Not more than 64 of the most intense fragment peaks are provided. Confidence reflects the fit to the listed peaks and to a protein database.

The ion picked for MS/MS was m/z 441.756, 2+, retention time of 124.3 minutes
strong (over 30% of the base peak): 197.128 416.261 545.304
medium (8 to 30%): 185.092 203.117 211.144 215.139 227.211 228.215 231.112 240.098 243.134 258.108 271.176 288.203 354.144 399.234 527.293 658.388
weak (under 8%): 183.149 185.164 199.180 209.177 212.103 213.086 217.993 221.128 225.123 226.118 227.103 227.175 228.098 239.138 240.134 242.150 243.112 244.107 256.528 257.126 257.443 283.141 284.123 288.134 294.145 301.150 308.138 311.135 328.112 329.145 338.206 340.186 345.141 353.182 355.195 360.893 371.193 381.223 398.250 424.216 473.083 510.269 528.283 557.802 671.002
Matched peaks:
- 288.203: y2
- 416.261: y3
- 545.304: y4
- 658.388: y5
- 225.123: b2
- 338.206: b3
- 271.176: y2-NH3
- 398.250: y3-H2O
- 399.234: y3-NH3
- 527.293: y4-H2O
- 528.283: y4-NH3
- 197.128: a2
- 199.180: internal LL-CO
- 215.139: internal LE-CO
- 227.175: internal LL
- 240.098: internal EQ-H2O
- 242.150: internal QL
- 243.134: internal LE
- 258.108: internal EQ
- 353.182: internal LEQ-H2O
- 371.193: internal LEQ
Rank 1: (-17.03)-QLLEQLR
Certainty: near certain
Other possibilities: n/a
Modifications: cyclisation to pyroglutamate on the N-terminus
Calculated monoisotopic mass: 881.4971 Da
Intensity explained: 61%
Bond coverage: 4 of 6
Stretches of unproven order: Q1-L2, L6-R7

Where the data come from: Species sampled: Chlorobaculum tepidum TLS. Sample conditions: material: whole cell lysate; time: 40 hours post incubation. Digested with trypsin. Fragmentation used: HCD.